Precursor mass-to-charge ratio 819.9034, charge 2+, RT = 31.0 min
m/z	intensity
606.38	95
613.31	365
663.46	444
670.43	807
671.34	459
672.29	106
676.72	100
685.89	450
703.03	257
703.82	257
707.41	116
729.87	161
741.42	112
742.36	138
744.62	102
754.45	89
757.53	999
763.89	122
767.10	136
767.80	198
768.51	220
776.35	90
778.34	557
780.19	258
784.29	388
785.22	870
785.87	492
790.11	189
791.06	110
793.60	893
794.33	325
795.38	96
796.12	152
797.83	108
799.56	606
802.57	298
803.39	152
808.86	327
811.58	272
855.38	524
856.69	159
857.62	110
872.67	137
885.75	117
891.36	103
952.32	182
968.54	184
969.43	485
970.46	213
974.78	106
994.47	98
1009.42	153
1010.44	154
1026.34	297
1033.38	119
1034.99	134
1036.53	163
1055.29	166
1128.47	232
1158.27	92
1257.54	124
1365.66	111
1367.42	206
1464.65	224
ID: AYFEC[Carbamidomethyl]INAGPEIVR (very high)
PTMs: carbamidomethylation on C5 | Formula: C73H111N19O22S | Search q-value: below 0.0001 | Protein match: TetR family transcriptional regulator (B2M23_03705, A0AAC9QS25)
Marked peaks:
613.31,y5
670.43,y6
703.03,y12^2+
741.42,y7
784.29,b6
855.38,y8
952.32,b8-17
968.54,y9
969.43,b8
970.46,b8 isotope
1009.42,b9-17
1026.34,b9
1128.47,y10
1257.54,y11
1365.66,b12
1464.65,b13

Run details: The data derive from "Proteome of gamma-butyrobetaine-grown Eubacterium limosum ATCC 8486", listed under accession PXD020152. Origin (species): Eubacterium limosum. The sample was digested using trypsin. Tandem mass spectra were obtained on Orbitrap Fusion. MS2 resolution: low (0.5 m/z tolerance).